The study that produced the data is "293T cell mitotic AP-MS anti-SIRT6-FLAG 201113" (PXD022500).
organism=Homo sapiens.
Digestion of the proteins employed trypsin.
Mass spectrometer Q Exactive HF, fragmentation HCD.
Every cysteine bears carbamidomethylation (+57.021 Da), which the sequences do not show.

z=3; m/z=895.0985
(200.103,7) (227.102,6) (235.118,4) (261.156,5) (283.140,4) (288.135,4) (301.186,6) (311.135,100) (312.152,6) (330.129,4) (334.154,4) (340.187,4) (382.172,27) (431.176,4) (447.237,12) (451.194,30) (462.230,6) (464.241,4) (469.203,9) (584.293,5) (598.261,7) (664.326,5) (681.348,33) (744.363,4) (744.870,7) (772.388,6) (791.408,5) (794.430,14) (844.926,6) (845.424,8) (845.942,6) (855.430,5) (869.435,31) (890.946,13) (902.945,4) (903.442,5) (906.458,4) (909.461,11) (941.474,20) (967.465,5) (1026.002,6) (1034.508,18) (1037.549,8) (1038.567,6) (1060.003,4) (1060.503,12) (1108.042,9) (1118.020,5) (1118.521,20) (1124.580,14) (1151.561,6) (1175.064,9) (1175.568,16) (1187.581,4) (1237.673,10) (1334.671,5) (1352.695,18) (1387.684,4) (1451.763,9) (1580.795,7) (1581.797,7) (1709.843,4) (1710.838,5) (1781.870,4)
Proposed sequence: [-17.0265]-QAQASFWTAEEVDLSKDLPHWNK 99%
Elemental formula: C122H175N31O38 | Calculated mass: 2682.2714 Da | Error: +0.8 ppm | Explained intensity: 69% | Cleavages seen: 19 of 22 | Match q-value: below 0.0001 | From protein: Ribonucleoside-diphosphate reductase subunit M2 B (RRM2B, Q7LG56) | Position in protein: 58-80
Annotation: int AQ 200.10; int PH 235.12; y2 261.16; a3 283.14; int WT 288.14; b3 311.14; int AEE 330.13; int FW 334.15; b4 382.17; int TAEE 431.18; y3 447.24; b5-H2O 451.19; b5 469.20; y4 584.29; b6-H2O 598.26; y5-NH3 664.33; y5 681.35; y6 794.43; y14^2 855.43; y15^2 890.95; y7 909.46; y16^2 941.47; y17-NH3^2 1026.00; y17^2 1034.51; y8 1037.55; y18^2 1108.04; y9 1124.58; y19^2 1151.56; y10 1237.67; y11-H2O 1334.67; y11 1352.70; y12 1451.76; y13 1580.80; y13 isotope 1581.80; y14 1709.84; y14 isotope 1710.84